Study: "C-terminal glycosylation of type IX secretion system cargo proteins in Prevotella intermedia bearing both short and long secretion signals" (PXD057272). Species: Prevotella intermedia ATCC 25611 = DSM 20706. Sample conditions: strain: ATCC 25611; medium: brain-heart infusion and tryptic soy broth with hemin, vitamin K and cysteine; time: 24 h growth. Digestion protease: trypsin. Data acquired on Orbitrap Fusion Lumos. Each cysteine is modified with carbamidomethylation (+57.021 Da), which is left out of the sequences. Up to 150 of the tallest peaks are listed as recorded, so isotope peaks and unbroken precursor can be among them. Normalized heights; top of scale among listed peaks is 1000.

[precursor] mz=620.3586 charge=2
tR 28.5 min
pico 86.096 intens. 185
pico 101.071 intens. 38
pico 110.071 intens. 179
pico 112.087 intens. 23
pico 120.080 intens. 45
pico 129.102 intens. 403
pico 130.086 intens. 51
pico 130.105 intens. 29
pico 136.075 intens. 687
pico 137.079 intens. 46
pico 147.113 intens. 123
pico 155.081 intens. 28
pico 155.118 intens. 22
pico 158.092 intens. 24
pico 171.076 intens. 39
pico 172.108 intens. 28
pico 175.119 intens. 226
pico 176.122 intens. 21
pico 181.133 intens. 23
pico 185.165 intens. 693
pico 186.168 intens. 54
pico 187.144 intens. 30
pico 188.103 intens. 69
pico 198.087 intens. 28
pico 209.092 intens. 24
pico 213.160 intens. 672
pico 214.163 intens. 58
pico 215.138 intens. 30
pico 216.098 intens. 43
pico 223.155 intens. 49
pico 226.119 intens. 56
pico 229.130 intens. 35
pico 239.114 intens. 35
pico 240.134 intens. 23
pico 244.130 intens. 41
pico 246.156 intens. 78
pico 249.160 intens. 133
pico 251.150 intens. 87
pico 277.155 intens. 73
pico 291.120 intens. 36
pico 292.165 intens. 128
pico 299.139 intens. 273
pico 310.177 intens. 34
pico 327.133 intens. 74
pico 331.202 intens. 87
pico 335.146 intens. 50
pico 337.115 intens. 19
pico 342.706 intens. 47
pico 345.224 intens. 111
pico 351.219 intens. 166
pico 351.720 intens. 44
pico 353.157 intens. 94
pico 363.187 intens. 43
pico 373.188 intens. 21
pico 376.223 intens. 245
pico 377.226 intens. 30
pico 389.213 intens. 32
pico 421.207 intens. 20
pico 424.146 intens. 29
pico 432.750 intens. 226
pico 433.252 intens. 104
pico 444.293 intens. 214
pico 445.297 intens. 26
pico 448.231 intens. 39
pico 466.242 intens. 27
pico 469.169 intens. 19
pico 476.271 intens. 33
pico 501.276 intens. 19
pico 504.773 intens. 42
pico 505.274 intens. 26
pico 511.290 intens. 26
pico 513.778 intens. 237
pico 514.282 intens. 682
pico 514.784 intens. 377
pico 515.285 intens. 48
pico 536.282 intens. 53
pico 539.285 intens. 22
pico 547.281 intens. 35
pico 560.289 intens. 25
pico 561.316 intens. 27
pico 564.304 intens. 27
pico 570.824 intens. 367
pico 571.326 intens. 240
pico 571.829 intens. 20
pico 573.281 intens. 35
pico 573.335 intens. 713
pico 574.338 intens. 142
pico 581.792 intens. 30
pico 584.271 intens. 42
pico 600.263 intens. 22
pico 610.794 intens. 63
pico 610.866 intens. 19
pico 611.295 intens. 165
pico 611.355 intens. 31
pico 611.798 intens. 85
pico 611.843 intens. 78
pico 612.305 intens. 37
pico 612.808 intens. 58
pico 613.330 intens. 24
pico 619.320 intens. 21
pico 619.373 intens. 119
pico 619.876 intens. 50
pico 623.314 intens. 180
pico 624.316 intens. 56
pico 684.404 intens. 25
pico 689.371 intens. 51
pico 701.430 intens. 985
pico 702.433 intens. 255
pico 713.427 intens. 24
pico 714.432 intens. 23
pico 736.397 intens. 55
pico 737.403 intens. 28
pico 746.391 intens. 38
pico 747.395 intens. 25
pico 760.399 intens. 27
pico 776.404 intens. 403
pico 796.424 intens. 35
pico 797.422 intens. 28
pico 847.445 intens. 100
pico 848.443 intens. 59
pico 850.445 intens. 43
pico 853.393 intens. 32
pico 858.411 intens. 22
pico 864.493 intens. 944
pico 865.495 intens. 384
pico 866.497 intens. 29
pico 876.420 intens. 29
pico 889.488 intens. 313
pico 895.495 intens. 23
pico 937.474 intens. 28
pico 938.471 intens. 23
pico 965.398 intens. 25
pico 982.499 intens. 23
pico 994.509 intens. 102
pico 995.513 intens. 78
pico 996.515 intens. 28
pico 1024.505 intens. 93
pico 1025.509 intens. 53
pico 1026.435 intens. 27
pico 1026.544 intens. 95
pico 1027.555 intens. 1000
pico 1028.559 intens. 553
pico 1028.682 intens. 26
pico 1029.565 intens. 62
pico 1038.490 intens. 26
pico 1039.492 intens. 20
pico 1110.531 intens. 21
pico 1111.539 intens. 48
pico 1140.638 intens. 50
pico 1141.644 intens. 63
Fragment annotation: 86.096 L/I immonium; 112.087 R-NH3 immonium; 136.075 Y immonium; 137.079 Y immonium+i; 158.092 y1-NH3; 175.119 y1; 176.122 y1+i; 185.165 a2; 186.168 a2+i; 213.160 b2; 214.163 b2+i; 229.130 y2-NH3; 246.156 y2; 249.160 internal LY-CO; 277.155 internal LY; 292.165 internal YK; 299.139 internal YY-CO; 327.133 internal YY; 342.706 y6-NH3^2; 345.224 y3; 351.219 y6^2; 351.720 y6^2+i; 376.223 b3; 377.226 b3+i; 421.207 internal YKE; 432.750 y7^2; 433.252 y7^2+i; 444.293 y4; 445.297 y4+i; 511.290 a4; 514.282 y8^2; 514.784 y8^2+i; 515.285 y8^2+2i; 539.285 b4; 570.824 y9^2; 571.326 y9^2+i; 571.829 y9^2+2i; 573.335 y5; 574.338 y5+i; 584.271 internal YYKE; 611.355 p-H2O^2; 611.843 p-NH3^2; 684.404 y6-NH3; 701.430 y6; 702.433 y6+i; 796.424 b6; 797.422 b6+i; 864.493 y7; 865.495 y7+i; 866.497 y7+2i; 895.495 b7; 1027.555 y8; 1028.559 y8+i; 1029.565 y8+2i; 1140.638 y9; 1141.644 y9+i
Sequence: VLYYKEVVAR - confident, 99%
Molecular formula: C59H94N14O15
Theoretical neutral mass: 1238.7023 Da
Matched intensity: 68%
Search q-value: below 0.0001
Likely interfering peptide: NTHLSQLSWR (2+, m/z 621.32): 216.098 b2; 353.157 b3; 448.231 y3; 466.242 b4; 561.316 y4; 689.371 y5; 776.404 y6; 889.488 y7; 1026.544 y8